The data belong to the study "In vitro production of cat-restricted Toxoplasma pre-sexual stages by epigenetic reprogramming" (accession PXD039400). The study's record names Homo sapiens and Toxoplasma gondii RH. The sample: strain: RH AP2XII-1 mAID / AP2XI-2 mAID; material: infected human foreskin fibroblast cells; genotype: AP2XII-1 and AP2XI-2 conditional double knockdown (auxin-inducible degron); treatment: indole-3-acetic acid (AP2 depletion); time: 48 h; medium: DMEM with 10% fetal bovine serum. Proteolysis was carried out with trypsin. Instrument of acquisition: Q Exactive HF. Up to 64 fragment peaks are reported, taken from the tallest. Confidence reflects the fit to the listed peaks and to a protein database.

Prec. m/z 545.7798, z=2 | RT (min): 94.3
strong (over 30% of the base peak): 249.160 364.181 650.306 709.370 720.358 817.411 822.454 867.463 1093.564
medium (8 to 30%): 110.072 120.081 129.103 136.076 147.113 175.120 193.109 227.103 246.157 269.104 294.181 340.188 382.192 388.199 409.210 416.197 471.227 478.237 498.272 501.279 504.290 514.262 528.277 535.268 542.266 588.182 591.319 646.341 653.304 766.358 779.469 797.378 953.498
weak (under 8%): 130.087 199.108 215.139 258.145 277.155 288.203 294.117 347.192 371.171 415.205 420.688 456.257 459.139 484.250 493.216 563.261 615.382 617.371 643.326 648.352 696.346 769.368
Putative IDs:
#1 HMLPNGFFK 99%
Modifications: none | Theoretical neutral mass: 1089.5430 Da | Share of listed intensity explained: 34% | Protein: Ribosomal protein L32, putative (BN1205_108820, B6KLD4) | Protein positions: 67-75 | Measured neutral mass: 1089.545 Da | Stretches of unproven order: P4-N5
Marked peaks: 709.370: y6, 822.454: y7, 364.181: b3-H2O, 650.306: b6, 953.498: y8, 110.072: imm. H, 120.081: imm. F, 269.104: b2, 129.103: y1-H2O, 797.378: b7, 498.272: y4, 382.192: b3, 294.181: y2, 147.113: y1, 130.087: y1-NH3, 563.261: int. PNGFF, 277.155: y2-NH3